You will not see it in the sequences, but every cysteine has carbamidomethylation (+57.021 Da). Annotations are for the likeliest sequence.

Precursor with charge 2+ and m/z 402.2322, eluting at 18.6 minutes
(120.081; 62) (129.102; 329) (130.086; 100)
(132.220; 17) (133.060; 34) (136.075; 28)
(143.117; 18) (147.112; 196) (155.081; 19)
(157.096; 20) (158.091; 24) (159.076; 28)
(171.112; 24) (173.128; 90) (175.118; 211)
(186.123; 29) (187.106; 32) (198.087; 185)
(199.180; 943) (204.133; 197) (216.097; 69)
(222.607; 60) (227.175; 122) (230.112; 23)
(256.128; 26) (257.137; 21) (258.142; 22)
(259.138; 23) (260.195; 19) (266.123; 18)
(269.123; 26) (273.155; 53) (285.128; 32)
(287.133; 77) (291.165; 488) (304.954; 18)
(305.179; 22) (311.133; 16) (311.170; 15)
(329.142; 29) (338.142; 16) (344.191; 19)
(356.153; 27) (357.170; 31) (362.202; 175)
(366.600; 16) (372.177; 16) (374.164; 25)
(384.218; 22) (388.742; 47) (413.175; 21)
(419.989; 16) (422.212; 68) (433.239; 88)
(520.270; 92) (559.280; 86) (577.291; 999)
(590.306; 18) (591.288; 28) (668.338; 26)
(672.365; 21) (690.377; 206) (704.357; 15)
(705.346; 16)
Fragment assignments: 147.112 (y1) | 204.133 (y2) | 291.165 (y3) | 362.202 (y4) | 433.239 (y5) | 520.270 (y6) | 577.291 (y7) | 690.377 (y8) | 227.175 (b2) | 129.102 (y1-H2O) | 130.086 (y1-NH3) | 186.123 (y2-H2O) | 187.106 (y2-NH3) | 273.155 (y3-H2O) | 344.191 (y4-H2O) | 559.280 (y7-H2O) | 672.365 (y8-H2O) | 199.180 (a2) | 143.117 (internal LG-CO) | 159.076 (internal SA) | 171.112 (internal LG) | 198.087 (internal GSA-H2O) | 216.097 (internal GSA) | 230.112 (internal SAA) | 258.142 (internal LGS) | 287.133 (internal GSAA)
Potential peptides:
* LLGSAASGK (almost certain, 99%)
Mods: none
Formula: C34H62N10O12
Mass error: -6.2 ppm
Share of listed intensity explained: 79%
Bond coverage: 8 of 8
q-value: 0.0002
Organism: Mus musculus
Order taken from the database: none

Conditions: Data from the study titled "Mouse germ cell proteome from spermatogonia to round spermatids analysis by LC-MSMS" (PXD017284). Species of origin: Mus musculus. Recorded for this sample: material: male germ cells; fraction: fraction 4. For digestion, trypsin was used. Fragmentation by HCD; spectra measured on Q Exactive HF.